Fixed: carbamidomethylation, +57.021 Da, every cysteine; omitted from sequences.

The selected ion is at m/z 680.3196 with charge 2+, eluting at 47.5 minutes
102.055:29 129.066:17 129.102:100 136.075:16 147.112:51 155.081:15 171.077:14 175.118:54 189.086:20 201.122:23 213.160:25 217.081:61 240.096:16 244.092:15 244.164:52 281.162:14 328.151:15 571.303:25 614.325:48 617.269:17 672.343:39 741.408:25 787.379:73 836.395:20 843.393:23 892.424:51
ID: TDENIDTPETPK [firm, 99%]
Mods: none
Backbone bonds with an ion: 6 of 11
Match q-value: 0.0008
Precursor neutral mass: 1358.625 Da
Peak assignments: {"y1": 147.112, "y2": 244.164, "y5": 571.303, "y6": 672.343, "y7": 787.379, "b2": 217.081, "y1-H2O": 129.102, "a2": 189.086, "int TPE": 328.151, "immonium E": 102.055}

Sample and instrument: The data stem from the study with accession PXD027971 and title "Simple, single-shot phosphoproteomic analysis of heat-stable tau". Species in the dataset: Macaca mulatta and Rattus norvegicus. Experimental condition: material: dorsolateral prefrontal cortex; time: 19.5 years of age; age group: aged, low tau phosphorylation; extract: heat-stable fraction, total lysate (unenriched). For digestion, trypsin was used. Instrument for these spectra: Q Exactive.